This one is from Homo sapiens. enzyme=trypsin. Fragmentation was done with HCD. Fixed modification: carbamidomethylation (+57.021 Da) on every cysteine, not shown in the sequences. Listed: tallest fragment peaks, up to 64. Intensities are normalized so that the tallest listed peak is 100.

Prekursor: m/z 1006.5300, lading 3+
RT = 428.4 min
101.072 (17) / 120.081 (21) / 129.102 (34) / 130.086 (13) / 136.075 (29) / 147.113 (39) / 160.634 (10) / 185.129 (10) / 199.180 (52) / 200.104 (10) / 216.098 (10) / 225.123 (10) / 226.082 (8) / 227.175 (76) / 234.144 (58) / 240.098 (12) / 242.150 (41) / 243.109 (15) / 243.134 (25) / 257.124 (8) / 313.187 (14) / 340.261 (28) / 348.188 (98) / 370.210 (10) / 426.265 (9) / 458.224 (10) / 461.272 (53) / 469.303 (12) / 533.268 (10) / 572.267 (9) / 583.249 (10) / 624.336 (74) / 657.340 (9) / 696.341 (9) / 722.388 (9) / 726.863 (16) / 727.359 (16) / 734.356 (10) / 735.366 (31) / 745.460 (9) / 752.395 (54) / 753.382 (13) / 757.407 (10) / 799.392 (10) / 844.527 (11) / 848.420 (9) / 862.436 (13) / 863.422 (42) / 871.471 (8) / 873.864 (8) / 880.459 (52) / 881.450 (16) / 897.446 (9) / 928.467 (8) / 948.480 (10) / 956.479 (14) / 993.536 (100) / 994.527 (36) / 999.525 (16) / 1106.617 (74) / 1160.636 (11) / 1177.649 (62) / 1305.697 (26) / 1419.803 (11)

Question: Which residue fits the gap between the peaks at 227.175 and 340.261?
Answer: Between the peaks lies a gap of 113.086, matching leucine or isoleucine (L/I), for which the residue mass is 113.084.

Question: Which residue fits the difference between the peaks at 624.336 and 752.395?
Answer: The spacing comes out at 128.059. That corresponds to glutamine (Q), residue mass 128.059.

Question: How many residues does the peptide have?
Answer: The peptide is 26 residues long.

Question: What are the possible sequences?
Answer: LLLENSSLEQQNTELQALLQQYLNSK - 99%

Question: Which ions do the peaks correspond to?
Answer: 101.072 imm(Q); 129.102 y1-H2O; 130.086 y1-NH3; 136.075 imm(Y); 147.113 y1; 185.129 AL internal; 199.180 a2; 200.104 QA internal; 216.098 NT internal; 225.123 LE-H2O internal; 227.175 b2; 234.144 y2; 242.150 LQ internal; 243.109 QN internal; 243.134 LE internal; 257.124 QQ internal; 313.187 LQA internal; 340.261 b3; 348.188 y3; 370.210 LQQ internal; 458.224 SLEQ internal; 461.272 y4; 469.303 b4; 533.268 LQQY internal; 624.336 y5; 735.366 y6-NH3; 752.395 y6; 757.407 b7; 862.436 y7-H2O; 863.422 y7-NH3; 880.459 y7; 993.536 y8; 999.525 b9; 1106.617 y9; 1160.636 y10-NH3; 1177.649 y10; 1305.697 y11

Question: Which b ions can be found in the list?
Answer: b2, b3, b4, b7 and b9.